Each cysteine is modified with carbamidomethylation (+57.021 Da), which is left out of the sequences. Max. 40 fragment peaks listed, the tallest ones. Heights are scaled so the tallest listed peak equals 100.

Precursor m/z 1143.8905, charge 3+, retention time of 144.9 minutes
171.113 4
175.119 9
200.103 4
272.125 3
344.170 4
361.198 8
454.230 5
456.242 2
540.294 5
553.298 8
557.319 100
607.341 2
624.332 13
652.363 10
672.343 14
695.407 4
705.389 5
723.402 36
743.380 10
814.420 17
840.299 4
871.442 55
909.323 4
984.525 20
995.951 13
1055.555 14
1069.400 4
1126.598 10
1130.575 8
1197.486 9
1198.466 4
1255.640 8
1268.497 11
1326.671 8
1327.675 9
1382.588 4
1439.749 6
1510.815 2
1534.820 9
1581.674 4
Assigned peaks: 171.113 = b2, 175.119 = y1, 200.103 = AQ internal, 272.125 = AEA internal, 344.170 = y2-NH3, 361.198 = y2, 540.294 = y4-NH3, 557.319 = y4, 652.363 = b7, 672.343 = y5, 695.407 = a8, 705.389 = b8-H2O, 723.402 = b8, 743.380 = y6, 814.420 = y7, 871.442 = y8, 984.525 = y9, 1055.555 = y10, 1126.598 = y11, 1130.575 = b11, 1255.640 = y12, 1326.671 = y13, 1327.675 = y13 M+1, 1439.749 = y14, 1510.815 = y15
Call: VAVGPDLAPFYSDDDSAAQALAEAALGAADPVWR
Confidence: 0.99
Mods: none
Formula: C153H229N39O51
Calculated monoisotopic mass: 3428.6525 Da
Bond coverage: 18 of 33
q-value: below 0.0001
Source protein: Cytosol aminopeptidase family protein (SPO3717, Q5LM47)
Position in protein: 344-377
Protein's organism: Ruegeria pomeroyi
Precursor neutral mass: 3428.650 Da
Order not shown by the fragments: V1-A2, V3-L7, P9-Y11, S12-Q19, P31-V32

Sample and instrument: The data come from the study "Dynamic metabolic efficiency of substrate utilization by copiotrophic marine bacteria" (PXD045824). The study covers Alteromonas macleodii and Ruegeria pomeroyi DSS-3. Experimental condition: strain: DSS-3; material: cells; medium: acetate. Enzymatic digestion was performed using trypsin. Instrument of acquisition: Orbitrap Fusion.